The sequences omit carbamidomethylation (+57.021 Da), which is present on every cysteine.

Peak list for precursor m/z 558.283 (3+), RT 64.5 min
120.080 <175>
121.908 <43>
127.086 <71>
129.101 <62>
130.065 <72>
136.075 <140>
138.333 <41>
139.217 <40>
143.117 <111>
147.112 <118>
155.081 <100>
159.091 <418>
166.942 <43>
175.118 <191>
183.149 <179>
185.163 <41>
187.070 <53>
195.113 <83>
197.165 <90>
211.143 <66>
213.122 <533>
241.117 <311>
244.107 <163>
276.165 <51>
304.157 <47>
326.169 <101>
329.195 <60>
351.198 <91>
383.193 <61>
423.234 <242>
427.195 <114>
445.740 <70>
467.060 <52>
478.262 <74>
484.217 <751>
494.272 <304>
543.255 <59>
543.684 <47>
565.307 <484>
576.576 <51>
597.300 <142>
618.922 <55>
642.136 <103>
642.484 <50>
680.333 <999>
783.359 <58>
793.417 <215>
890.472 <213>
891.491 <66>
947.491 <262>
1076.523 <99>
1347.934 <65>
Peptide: (+26.02)-DVWGIEGPIDAAFTR, 90%
PTMs: an acetaldehyde adduct on the N-terminus; Theoretical neutral mass: 1671.8257 Da; Bonds covered: 13 of 14; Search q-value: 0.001
Ion assignments:
680.333	y_6
484.217	b_4
213.122	a_2
565.307	y_5
159.091	Imm-W
241.117	b_2
494.272	y_4
947.491	y_9
423.234	y_3
793.417	y_7
890.472	y_8
175.118	y_1
183.149	internal PI-CO
120.080	Imm-F
244.107	internal WG
597.300	b_5
427.195	b_3
326.169	internal PID
155.081	internal GP
1076.523	y_10
127.086	internal GP-CO
445.740	y_8²⁺
211.143	internal PI
383.193	internal GPID
783.359	b_7
187.070	internal EG
276.165	y_2

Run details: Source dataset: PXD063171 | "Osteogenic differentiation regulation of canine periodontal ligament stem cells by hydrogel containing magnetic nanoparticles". Organism: Canis lupus lupus. Conditions of this sample: material: periodontal ligament stem cells. The proteins underwent trypsin digestion. Source instrument: Q Exactive.